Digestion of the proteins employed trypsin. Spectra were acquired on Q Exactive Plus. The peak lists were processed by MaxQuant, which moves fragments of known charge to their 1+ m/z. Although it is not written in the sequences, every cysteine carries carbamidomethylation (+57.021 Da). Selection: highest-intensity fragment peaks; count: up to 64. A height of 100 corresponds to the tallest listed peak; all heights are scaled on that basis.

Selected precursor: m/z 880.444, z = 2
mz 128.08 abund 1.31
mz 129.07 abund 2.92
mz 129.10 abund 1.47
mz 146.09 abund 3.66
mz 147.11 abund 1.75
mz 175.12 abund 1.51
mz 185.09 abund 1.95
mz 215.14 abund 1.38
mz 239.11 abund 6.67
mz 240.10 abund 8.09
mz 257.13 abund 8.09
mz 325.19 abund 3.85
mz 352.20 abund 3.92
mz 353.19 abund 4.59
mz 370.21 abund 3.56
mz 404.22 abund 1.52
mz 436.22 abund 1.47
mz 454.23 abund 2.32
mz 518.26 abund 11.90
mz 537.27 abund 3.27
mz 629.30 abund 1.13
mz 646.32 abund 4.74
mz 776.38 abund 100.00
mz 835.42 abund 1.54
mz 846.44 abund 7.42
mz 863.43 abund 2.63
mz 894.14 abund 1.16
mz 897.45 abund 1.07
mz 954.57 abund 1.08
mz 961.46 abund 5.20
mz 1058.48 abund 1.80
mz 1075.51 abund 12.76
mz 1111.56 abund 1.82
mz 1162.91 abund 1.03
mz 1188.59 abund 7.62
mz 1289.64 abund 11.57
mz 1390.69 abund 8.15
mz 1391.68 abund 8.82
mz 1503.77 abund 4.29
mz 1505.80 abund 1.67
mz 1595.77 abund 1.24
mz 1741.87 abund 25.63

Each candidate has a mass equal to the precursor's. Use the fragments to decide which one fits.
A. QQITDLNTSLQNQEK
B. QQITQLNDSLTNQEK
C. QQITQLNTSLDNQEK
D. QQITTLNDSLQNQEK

D. Match counts for b and y ions: 10 for A, 8 for B, 8 for C and 13 for D.

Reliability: 0.99
Marked peaks: y1 (147.11); y3 (404.22); y4 (518.26); y5 (646.32); y7 (846.44); y8 (961.46); y9 (1075.51); y10 (1188.59); y11 (1289.64); y12 (1390.69); y13 (1503.77); b2 (257.13); b3 (370.21); y1-H2O (129.10); y9-NH3 (1058.48); b2-H2O (239.11); b2-NH3 (240.10); b3-H2O (352.20); b3-NH3 (353.19); b4-NH3 (454.23); b14-H2O (1595.77); int(IT) (215.14); y12 13C (1391.68)